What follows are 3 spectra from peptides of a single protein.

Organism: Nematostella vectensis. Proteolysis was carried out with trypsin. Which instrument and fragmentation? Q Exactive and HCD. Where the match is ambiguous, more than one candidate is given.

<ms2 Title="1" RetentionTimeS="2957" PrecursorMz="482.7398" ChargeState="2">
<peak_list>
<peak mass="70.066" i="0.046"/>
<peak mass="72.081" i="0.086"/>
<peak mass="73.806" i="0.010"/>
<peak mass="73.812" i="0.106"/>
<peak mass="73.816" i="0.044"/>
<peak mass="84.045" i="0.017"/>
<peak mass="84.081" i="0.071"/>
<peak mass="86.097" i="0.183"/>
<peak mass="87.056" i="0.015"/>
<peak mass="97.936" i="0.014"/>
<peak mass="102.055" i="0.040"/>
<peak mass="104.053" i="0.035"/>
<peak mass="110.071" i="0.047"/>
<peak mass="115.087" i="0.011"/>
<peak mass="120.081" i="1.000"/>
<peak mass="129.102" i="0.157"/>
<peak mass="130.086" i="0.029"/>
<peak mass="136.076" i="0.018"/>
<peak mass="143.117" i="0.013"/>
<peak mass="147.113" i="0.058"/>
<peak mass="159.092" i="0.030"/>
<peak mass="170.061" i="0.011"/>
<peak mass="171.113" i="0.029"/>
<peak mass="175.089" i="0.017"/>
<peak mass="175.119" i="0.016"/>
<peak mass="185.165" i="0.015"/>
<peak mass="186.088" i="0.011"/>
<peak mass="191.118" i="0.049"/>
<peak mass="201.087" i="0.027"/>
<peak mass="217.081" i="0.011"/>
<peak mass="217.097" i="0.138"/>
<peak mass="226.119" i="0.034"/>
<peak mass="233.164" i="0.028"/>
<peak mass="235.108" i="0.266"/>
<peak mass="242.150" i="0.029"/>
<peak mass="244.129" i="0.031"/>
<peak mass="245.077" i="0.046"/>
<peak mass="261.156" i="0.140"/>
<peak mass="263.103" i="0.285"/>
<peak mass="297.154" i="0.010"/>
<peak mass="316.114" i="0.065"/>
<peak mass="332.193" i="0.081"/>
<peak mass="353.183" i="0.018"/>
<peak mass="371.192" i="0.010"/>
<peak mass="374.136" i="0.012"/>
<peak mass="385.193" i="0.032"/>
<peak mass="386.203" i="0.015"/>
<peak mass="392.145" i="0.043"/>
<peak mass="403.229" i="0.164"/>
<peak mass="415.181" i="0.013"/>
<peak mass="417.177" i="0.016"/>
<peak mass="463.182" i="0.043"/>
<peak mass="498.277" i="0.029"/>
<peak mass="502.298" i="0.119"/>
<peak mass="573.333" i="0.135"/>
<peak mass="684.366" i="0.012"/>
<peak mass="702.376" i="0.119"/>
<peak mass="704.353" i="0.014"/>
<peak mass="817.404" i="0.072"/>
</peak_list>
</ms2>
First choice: FDEAVAANK
Match probability: 99%
Other contenders: none close
Interpreted peaks: 72.081: V immonium, 84.045: E-H2O immonium, 84.081: K-NH3 immonium, 87.056: N immonium, 102.055: E immonium, 120.081: F immonium, 129.102: y1-H2O, 130.086: y1-NH3, 143.117: internal AV-CO, 147.113: y1, 171.113: internal AV, 186.088: internal AN, 201.087: internal EA, 217.081: internal DE-CO, 235.108: a2, 242.150: internal AVA, 244.129: y2-NH3, 245.077: internal DE, 261.156: y2, 263.103: b2, 316.114: internal DEA, 332.193: y3, 371.192: internal EAVA, 374.136: b3-H2O, 386.203: y4-NH3, 392.145: b3, 403.229: y4, 415.181: internal DEAV, 463.182: b4, 502.298: y5, 573.333: y6, 684.366: y7-H2O, 702.376: y7, 817.404: y8

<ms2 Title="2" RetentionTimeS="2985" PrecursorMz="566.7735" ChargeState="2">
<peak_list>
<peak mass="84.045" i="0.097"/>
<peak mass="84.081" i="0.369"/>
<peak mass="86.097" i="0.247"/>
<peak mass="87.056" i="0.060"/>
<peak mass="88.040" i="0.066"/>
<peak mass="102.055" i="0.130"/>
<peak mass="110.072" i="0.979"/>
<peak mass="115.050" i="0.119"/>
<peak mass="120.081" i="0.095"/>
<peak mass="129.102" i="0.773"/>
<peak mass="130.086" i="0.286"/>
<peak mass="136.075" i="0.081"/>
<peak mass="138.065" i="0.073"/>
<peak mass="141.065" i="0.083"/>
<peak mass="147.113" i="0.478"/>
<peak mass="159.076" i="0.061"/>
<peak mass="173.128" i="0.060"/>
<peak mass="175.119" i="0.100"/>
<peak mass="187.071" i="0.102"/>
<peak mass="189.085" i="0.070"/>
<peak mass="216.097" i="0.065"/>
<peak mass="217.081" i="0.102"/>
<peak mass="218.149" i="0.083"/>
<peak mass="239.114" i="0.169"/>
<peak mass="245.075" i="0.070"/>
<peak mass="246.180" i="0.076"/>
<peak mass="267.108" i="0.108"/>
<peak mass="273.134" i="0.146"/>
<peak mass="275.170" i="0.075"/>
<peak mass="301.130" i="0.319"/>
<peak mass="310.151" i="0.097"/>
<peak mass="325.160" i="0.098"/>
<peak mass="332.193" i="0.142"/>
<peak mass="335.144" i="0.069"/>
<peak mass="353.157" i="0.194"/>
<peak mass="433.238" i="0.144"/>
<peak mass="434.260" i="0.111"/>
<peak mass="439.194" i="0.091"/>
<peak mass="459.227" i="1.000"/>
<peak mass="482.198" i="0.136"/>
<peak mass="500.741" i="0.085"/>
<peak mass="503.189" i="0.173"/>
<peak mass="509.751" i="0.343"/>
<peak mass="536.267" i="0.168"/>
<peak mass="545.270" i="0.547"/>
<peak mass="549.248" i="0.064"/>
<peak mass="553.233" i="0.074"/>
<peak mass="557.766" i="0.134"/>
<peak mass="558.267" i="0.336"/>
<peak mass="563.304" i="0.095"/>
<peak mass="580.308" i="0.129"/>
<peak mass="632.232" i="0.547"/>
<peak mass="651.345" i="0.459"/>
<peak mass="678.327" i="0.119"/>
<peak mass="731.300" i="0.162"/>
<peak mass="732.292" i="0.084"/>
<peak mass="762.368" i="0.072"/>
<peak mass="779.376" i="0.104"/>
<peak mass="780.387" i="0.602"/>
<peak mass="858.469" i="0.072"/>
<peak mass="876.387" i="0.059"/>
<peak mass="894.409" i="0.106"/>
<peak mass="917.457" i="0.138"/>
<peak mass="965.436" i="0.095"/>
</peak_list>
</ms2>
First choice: (carb)-ATHEAFTGGAK
Match probability: 90%
Other contenders: none close
Interpreted peaks: 84.045: E-H2O immonium, 84.081: K-NH3 immonium, 87.056: a1, 102.055: E immonium, 110.072: H immonium, 115.050: b1, 120.081: F immonium, 129.102: y1-H2O, 130.086: y1-NH3, 141.065: internal TG-H2O, 147.113: y1, 159.076: internal TG, 216.097: b2, 218.149: y2, 239.114: internal TH, 267.108: internal HE, 275.170: y3, 325.160: a3, 332.193: y4, 335.144: b3-H2O, 353.157: b3, 433.238: y5, 439.194: internal THEA, 459.227: y9^2, 482.198: b4, 500.741: y10-H2O^2, 509.751: y10^2, 553.233: b5, 557.766: parent-H2O^2, 580.308: y6, 651.345: y7, 780.387: y8

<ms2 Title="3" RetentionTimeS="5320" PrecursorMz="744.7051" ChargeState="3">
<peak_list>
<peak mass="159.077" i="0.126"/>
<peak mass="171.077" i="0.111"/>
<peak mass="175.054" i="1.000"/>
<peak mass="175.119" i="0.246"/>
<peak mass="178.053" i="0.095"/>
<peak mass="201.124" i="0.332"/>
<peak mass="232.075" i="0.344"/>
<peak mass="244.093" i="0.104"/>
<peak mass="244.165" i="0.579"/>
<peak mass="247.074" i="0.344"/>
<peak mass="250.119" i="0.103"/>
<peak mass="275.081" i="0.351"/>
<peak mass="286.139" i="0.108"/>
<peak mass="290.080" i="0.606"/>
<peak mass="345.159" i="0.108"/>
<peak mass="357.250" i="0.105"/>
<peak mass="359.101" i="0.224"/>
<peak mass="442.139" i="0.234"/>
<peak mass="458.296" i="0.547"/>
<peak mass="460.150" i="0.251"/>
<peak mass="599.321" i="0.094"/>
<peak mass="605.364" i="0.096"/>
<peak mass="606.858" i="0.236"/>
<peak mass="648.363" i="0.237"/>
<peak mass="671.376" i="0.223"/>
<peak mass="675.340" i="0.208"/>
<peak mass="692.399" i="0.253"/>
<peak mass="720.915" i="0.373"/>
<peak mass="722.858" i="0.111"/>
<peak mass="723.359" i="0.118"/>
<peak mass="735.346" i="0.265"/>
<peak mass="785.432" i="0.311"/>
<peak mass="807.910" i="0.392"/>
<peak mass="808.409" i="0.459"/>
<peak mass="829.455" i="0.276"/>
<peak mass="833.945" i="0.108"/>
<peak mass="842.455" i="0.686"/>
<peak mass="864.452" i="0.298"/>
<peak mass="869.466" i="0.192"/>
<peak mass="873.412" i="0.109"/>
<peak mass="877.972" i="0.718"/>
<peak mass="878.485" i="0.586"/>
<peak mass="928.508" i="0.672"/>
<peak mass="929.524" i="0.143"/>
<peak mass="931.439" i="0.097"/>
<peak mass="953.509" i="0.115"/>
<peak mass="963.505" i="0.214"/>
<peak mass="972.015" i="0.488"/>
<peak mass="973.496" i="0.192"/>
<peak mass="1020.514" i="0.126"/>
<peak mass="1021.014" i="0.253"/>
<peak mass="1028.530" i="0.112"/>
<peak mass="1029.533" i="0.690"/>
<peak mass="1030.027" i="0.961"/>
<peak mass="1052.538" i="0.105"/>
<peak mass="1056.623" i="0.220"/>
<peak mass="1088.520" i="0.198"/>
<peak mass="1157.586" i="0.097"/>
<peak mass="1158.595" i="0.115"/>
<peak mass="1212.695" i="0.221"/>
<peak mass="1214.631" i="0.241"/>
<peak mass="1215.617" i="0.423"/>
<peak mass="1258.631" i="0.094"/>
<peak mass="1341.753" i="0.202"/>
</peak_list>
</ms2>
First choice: (carb)-MDSTANEVEGVKVHSFPTIK
Match probability: 90%
Other contenders: none close
Interpreted peaks: 175.054: b1, 244.093: internal NE, 286.139: internal VEG, 290.080: b2, 359.101: b3-H2O, 458.296: y4, 460.150: b4-H2O, 605.364: y5, 606.858: y11^2, 671.376: y12^2, 692.399: y6, 720.915: y13^2, 785.432: y14^2, 829.455: y7, 833.945: y15-NH3^2, 842.455: y15^2, 869.466: y16-NH3^2, 877.972: y16^2, 963.505: y18-NH3^2, 972.015: y18^2, 1020.514: y19-H2O^2, 1021.014: y19-NH3^2, 1029.533: y19^2, 1030.027: y19^2 M+1, 1056.623: y9, 1212.695: y11, 1341.753: y12

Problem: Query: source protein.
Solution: Protein disulfide-isomerase (NEMVEDRAFT_v1g118540, A7SHH5).

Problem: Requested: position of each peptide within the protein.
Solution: FDEAVAANK (34-42), ATHEAFTGGAK (266-276), MDSTANEVEGVKVHSFPTIK (422-441).

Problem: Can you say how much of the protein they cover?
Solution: 8% of the protein: 40 of 481 residues.